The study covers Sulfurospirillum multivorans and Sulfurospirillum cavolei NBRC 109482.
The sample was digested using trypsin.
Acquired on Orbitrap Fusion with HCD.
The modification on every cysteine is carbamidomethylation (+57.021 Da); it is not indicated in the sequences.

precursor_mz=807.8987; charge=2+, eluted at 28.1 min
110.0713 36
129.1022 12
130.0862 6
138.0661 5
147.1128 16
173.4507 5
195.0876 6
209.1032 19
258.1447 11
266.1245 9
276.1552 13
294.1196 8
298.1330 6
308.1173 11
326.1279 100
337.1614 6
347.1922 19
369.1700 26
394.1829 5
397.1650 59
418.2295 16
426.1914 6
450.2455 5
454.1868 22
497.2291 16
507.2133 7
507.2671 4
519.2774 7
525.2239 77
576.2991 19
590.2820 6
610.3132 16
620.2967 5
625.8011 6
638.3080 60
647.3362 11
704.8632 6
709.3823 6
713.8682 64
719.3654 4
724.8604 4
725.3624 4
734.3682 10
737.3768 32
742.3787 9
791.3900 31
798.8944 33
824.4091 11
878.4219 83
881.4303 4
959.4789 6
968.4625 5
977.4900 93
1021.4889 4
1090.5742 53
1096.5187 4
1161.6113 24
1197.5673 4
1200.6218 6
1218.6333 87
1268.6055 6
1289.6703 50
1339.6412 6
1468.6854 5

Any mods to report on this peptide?
No modification to report.

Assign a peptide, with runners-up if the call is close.
1. MGHAGAIVSGSAGTAAEK (99%)

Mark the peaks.
y1 147.11
y2 276.16
y3 347.19
y4 418.23
y5 519.28
y6 576.30
y7 647.34
y8 734.37
y9 791.39
y10 878.42
y11 977.49
y12 1090.57
y13 1161.61
y14 1218.63
y15 1289.67
y16 2+ 713.87
y17 2+ 742.38
b3 326.13
b4 397.17
b5 454.19
b6 525.22
b7 638.31
b8 737.38
b9 824.41
b10 881.43
b11 968.46
b13 1096.52
b14 1197.57
b15 1268.61
b16 1339.64
b17 1468.69
y1-H2O 129.10
y1-NH3 130.09
y2-H2O 258.14
y11-H2O 959.48
y14-H2O 1200.62
y16-H2O 2+ 704.86
b3-H2O 308.12
b6-H2O 507.21
b7-H2O 620.30
b8-H2O 719.37
b12-H2O 1021.49
b14-H2O 2+ 590.28
b15-H2O 2+ 625.80
a3 298.13
a4 369.17
a5 426.19
a6 497.23
a7 610.31
a8 709.38
p-H2O 2+ 798.89
internal GH 195.09
internal HA 209.10
internal GHA 266.12
internal HAGA 337.16
imm. H 110.07

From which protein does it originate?
Succinate--CoA ligase [ADP-forming] subunit alpha (sucD, A0AA86AN73, Sulfurospirillum multivorans), residues 245 to 262.

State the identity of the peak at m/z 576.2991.
The peak at m/z 576.2991 belongs to y6, i.e. the last 6 residues (GTAAEK), charge 1+.